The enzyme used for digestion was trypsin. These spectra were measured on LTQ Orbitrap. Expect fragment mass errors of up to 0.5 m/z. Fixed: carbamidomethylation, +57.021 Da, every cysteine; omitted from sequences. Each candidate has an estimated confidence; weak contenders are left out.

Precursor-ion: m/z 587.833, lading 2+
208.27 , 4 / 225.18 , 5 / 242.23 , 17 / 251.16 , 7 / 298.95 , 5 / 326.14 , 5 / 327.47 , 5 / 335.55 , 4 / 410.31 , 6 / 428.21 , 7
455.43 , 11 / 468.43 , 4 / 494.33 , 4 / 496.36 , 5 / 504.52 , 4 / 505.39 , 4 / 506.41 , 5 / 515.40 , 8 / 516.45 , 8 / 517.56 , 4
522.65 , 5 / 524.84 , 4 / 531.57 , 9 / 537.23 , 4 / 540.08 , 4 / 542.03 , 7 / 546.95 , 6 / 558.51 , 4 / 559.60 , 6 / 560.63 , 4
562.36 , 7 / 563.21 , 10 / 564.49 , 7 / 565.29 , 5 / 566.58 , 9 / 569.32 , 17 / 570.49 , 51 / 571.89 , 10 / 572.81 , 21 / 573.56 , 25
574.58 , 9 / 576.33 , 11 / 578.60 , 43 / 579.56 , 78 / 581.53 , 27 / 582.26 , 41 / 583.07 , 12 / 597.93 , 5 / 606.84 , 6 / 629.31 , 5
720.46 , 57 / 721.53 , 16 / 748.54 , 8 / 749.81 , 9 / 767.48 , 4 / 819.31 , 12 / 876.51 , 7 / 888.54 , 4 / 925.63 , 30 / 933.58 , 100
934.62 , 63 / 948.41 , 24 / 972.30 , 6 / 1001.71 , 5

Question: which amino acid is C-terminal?
Arginine [R].

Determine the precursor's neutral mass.
The m/z less the proton mass (1.00728), all multiplied by 2, is 1173.651 Da.

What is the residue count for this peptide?
Peptide length = 11 residues.

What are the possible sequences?
LQGGVFGEVLR
How sure: almost certain, 99%

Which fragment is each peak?
516.45 is y4; 573.56 is y5; 720.46 is y6; 819.31 is y7; 410.31 is y7++; 876.51 is y8; 933.58 is y9; 531.57 is y10++; 242.23 is b2; 455.43 is b5; 225.18 is b2-NH3; 578.60 is precursor-H2O++; 574.58 is y5 iso1; 721.53 is y6 iso1; 934.62 is y9 iso1

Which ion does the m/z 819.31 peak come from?
Assignment for m/z 819.31: y7, i.e. the last 7 residues (VFGEVLR), charge 1+.

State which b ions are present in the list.
b2 and b5.